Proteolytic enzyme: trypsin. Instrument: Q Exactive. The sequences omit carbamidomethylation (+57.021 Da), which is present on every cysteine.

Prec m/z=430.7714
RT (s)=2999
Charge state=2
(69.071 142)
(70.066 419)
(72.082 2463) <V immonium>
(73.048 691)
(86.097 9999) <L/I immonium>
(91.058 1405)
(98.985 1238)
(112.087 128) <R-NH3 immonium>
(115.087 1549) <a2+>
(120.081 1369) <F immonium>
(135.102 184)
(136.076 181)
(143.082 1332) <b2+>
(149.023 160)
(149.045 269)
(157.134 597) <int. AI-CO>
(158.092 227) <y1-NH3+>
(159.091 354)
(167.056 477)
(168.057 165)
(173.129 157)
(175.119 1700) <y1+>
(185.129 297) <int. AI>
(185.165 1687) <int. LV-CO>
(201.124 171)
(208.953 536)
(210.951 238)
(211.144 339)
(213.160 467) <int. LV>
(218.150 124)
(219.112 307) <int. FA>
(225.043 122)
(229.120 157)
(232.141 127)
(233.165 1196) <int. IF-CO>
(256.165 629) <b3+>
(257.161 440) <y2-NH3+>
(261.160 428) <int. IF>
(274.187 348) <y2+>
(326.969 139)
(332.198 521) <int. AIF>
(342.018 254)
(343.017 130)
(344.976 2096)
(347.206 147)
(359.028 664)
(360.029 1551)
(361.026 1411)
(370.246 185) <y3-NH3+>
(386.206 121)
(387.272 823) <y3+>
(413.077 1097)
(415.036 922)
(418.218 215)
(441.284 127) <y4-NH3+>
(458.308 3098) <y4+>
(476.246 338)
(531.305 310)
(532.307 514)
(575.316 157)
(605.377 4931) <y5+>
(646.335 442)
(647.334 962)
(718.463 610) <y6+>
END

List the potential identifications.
{"AAIFALVR": "99%"}

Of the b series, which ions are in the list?
b2 and b3.

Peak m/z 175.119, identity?
m/z 175.119 = y1+; the last residue (R), charge 1+.